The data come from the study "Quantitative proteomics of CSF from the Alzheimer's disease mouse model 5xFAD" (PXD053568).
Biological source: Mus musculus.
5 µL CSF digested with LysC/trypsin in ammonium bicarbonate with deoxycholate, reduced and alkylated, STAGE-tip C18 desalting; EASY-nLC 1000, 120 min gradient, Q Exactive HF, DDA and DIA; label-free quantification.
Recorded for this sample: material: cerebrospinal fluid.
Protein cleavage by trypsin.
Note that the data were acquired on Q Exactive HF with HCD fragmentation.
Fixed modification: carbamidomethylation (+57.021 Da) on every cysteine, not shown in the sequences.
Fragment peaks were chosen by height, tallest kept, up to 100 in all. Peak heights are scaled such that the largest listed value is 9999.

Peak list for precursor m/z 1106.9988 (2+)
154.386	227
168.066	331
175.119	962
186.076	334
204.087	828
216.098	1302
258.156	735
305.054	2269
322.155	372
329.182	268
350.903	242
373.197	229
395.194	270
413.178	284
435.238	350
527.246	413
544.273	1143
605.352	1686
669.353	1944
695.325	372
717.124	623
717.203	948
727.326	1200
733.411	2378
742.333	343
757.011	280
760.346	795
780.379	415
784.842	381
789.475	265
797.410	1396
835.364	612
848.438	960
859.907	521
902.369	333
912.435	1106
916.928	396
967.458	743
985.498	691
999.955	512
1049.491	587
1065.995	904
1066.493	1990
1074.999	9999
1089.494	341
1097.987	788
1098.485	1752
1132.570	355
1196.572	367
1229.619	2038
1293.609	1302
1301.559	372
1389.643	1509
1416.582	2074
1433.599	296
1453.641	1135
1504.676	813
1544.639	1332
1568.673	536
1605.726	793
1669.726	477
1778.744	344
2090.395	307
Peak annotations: y1 (175.12); b2 (216.10); y2-CH4SO (258.16); y2 (322.16); internal TNL (329.18); b4-H2O (413.18); y3 (435.24); b5-NH3 (527.25); b5 (544.27); y5-CH4SO (605.35); y5 (669.35); y11-CH4SO++ (695.33); y11++ (727.33); y6-CH4SO (733.41); b7-H2O (742.33); b7 (760.35); y6-NH3 (780.38); y12++ (784.84); y6 (797.41); y13++ (835.36); y7-CH4SO (848.44); b8-H2O (902.37); y7 (912.44); y8-CH4SO (985.50); y8 (1049.49); parent-CH4SO++ (1075.00); parent-H2O++ (1097.99); parent-NH3++ (1098.49); y9-CH4SO (1132.57); y9 (1196.57); y10-CH4SO (1229.62); y10 (1293.61); b11 (1301.56); y11-CH4SO (1389.64); b12 (1416.58); y11 (1453.64); y12-CH4SO (1504.68); b13 (1544.64); y12 (1568.67); y13-CH4SO (1605.73); y13 (1669.73); b15 (1778.74)
Plausible peptides:
- SQTNLTDCPFHDQPHLM(ox)R (99%)
Intensity explained: 79%
Bonds covered: 13 of 17
Species: Mus musculus
Observed mass: 2211.983 Da